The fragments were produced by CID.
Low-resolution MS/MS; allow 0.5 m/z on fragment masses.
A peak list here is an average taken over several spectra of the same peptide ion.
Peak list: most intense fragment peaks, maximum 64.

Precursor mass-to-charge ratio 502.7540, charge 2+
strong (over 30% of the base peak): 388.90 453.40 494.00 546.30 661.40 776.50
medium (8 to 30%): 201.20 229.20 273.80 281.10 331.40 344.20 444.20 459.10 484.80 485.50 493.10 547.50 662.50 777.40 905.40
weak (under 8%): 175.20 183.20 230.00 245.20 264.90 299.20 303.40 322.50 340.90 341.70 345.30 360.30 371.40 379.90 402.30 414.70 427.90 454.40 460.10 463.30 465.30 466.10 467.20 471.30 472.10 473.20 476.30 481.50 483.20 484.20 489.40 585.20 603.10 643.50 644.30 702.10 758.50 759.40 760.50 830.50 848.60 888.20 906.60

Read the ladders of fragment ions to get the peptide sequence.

For precursor m/z 502.7540 and charge 2+: neutral mass 1003.493 Da.

y series, C-terminal residue first, counted from water plus a proton (19.018):
y1 175.20: +156.18 = R
y2 303.40: +128.20 = K/Q
y3 402.30: +98.90 = V
y4 489.40: +87.10 = S
y5 546.30: +56.90 = G
y6 661.40: +115.10 = D
y7 776.50: +115.10 = D
y8 905.40: +128.90 = E
Last y ion to MH+: 99.10 = V

b series read N-terminus first; origin at a proton (1.007):
b2 229.20: +228.19 = a gap, perhaps D + L/I, or E + V, or M + P, or N + N
b3 344.20: +115.00 = D
b4 459.10: +114.90 = D
b? 830.50: +371.40 = a gap, left open
What remains between the final b ion and the whole peptide (MH+, less water)? 155.99 = R

The spectrum matches VEDDGSVKR, whose calculated mass is 1003.493 Da. These steps cannot tell K from Q.

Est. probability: 99%
Annotated peaks: 175.20 (y1) | 201.20 (a2) | 229.20 (b2) | 273.80 (y5++) | 303.40 (y2) | 331.40 (y6++) | 344.20 (b3) | 388.90 (y7++) | 402.30 (y3) | 453.40 (y8++) | 459.10 (b4) | 460.10 (b4 iso1) | 471.30 (y4-H2O) | 489.40 (y4) | 494.00 (precursor-H2O++) | 546.30 (y5) | 585.20 (b6-H2O) | 661.40 (y6) | 662.50 (y6 iso1) | 758.50 (y7-H2O) | 776.50 (y7) | 777.40 (y7 iso1) | 830.50 (b8) | 905.40 (y8) | 906.60 (y8 iso1)